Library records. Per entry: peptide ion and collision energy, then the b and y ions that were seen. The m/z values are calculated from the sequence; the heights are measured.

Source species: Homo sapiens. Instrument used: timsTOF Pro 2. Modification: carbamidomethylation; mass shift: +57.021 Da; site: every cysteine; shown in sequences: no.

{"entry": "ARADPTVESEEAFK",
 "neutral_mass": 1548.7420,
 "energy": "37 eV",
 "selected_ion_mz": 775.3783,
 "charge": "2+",
 "peak_list": [[365.218, 90, "y3"], [414.210, 94, "b4"], [494.261, 100, "y4"], [511.262, 90, "b5"], [612.310, 91, "b6"], [1056.496, 85, "b10"], [1136.547, 67, "y10"], [1185.538, 50, "b11"], [1256.575, 60, "b12"]]}

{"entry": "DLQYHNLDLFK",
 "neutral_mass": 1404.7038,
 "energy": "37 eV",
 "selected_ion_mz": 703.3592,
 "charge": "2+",
 "peak_list": [[229.118, 37, "b2"], [294.181, 57, "y2"], [357.177, 100, "b3"], [407.265, 91, "y3"], [520.240, 50, "b4"], [522.292, 47, "y4"], [635.376, 42, "y5"], [657.299, 19, "b5"], [749.419, 33, "y6"], [771.342, 65, "b6"], [886.478, 59, "y7"], [999.453, 50, "b8"], [1049.542, 44, "y8"], [1112.537, 55, "b9"], [1177.600, 34, "y9"], [1259.605, 58, "b10"]]}

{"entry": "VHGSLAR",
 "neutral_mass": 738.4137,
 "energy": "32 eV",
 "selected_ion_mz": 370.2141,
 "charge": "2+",
 "peak_list": [[237.135, 78, "b2"], [381.188, 52, "b4"], [446.272, 64, "y4"], [503.294, 100, "y5"], [640.353, 16, "y6"]]}